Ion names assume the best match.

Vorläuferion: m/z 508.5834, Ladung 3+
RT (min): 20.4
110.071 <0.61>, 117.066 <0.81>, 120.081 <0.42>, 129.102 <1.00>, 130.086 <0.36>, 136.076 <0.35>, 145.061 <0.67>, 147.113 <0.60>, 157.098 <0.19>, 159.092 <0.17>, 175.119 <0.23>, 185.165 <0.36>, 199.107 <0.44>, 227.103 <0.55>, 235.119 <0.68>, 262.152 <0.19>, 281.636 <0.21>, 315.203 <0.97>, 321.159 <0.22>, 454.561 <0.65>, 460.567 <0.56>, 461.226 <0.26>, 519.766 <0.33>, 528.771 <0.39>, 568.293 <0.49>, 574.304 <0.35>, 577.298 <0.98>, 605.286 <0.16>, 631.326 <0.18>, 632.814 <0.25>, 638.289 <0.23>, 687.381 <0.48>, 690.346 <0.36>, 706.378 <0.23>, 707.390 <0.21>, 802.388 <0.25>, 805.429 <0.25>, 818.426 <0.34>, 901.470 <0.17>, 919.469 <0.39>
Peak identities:
147.113	y1
315.203	y3
574.304	y5
687.381	y6
818.426	y7
919.469	y8
528.771	y9++
577.298	y10++
690.346	y12++
460.567	y12+++
145.061	b2
129.102	y1-H2O
130.086	y1-NH3
901.470	y8-H2O
519.766	y9-H2O++
568.293	y10-H2O++
632.814	y11-H2O++
117.066	a2
199.107	internal PE-CO
227.103	internal PE
235.119	internal PH
110.071	imm(H)
Ranking:
- GSPEPHTMIC[Carbamidomethyl]VPAK | 0.99
Molecular formula: C65H106N18O20S2; Monoisotopic mass: 1522.7272 Da; Error: +0.8 ppm; Matched intensity: 71%; Backbone bonds with an ion: 9 of 13; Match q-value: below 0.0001; Source protein: Ribonucleases P/MRP protein subunit POP1 (POP1, Q99575); Position in protein: 867-880; Taxon: Homo sapiens; Measured neutral mass: 1522.728 Da

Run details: The sample was prepared from Homo sapiens. Recorded for this sample: material: cell lysate affinity pull-down. The digest was prepared with trypsin. Data were collected with HCD fragmentation on Q Exactive Plus.